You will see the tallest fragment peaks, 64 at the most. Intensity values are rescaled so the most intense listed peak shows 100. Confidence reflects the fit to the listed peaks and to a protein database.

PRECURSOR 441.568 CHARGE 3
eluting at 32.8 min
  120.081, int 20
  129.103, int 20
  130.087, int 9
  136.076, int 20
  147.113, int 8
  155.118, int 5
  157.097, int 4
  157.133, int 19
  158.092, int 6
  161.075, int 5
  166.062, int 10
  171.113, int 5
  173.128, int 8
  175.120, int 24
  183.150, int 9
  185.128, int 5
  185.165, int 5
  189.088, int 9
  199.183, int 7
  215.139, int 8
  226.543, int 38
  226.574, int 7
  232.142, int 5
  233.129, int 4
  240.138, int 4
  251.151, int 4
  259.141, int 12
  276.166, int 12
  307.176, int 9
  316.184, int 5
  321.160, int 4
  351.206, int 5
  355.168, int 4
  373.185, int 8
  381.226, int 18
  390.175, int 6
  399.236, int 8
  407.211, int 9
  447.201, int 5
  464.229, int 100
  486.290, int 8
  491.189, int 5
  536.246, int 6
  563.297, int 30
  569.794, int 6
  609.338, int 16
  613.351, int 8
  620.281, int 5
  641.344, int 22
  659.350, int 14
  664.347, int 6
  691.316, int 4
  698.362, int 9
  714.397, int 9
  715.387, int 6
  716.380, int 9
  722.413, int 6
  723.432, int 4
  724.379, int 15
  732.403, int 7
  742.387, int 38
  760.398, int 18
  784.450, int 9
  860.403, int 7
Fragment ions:
m/z 175.120: y1
m/z 276.166: y2
m/z 407.211: y3
m/z 464.229: y4
m/z 563.297: y5
m/z 664.347: y6
m/z 399.236: b3
m/z 659.350: b5
m/z 760.398: b6
m/z 158.092: y1-NH3
m/z 259.141: y2-NH3
m/z 390.175: y3-NH3
m/z 447.201: y4-NH3
m/z 381.226: b3-H2O
m/z 240.138: b4-NH3(2+)
m/z 641.344: b5-H2O
m/z 742.387: b6-H2O
m/z 215.139: a2
m/z 732.403: a6
m/z 129.103: VG-CO internal
m/z 157.097: VG internal
m/z 136.076: imm. Y
Rank 1: ELRPYTVGMTR (confidence 99%)
Molecular formula: C57H95N17O17S; Theoretical neutral mass: 1321.6813 Da; Protein match: Beta-mannosidase B (FOMPIDRAFT_49536, S8EJV5)

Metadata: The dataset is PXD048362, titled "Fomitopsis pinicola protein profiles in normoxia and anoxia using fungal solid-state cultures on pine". organism=Fomitopsis pinicola. Digestion protease: trypsin. Spectrometer: Orbitrap Exploris 480.